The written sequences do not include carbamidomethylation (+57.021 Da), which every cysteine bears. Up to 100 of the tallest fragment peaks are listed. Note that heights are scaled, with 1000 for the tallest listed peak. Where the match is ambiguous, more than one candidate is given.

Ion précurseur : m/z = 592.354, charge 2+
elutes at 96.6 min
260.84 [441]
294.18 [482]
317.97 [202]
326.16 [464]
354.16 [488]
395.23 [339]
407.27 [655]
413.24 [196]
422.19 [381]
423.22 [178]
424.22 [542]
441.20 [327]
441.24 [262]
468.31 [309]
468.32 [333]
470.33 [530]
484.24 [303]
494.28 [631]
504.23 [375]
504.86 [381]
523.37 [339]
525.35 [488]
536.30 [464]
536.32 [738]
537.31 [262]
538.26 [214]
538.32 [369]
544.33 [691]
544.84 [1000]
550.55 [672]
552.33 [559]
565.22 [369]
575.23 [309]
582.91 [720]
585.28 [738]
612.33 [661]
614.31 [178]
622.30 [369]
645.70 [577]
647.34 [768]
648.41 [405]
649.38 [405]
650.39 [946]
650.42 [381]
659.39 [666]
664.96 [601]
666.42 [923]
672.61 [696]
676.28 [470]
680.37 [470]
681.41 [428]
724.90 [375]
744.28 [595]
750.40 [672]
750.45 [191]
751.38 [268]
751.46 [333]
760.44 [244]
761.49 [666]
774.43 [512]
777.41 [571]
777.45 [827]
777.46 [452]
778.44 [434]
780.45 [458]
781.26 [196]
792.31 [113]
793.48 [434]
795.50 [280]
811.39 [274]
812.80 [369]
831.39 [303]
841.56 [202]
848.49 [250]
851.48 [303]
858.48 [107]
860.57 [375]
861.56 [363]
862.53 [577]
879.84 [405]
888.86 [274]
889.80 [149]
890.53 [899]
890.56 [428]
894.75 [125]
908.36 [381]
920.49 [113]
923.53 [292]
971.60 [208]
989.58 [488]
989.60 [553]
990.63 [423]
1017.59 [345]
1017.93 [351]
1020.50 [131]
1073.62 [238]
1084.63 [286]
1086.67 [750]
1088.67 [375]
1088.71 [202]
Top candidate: PPEVLLQIFK
Probability: 99%
Theoretical neutral mass: 1182.7012 Da
Cleavages seen: 7 of 9
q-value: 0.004
Observed mass: 1182.693 Da
Specificity: one end was not made by the enzyme
Order taken from the database: L6-Q7, F9-K10
Fragment matches: 890.53 b8, 777.45 b7, 1086.67 y9, 536.32 b5, 761.49 y6, 407.27 y3, 989.60 y8, 294.18 y2, 648.41 y5, 860.57 y7, 395.23 a4, 971.60 y8-H2O, 423.22 b4

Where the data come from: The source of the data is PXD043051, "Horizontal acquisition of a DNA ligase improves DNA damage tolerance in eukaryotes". Sample origin: Adineta vaga. The protein sample was treated with trypsin for digestion. Instrument = timsTOF Pro.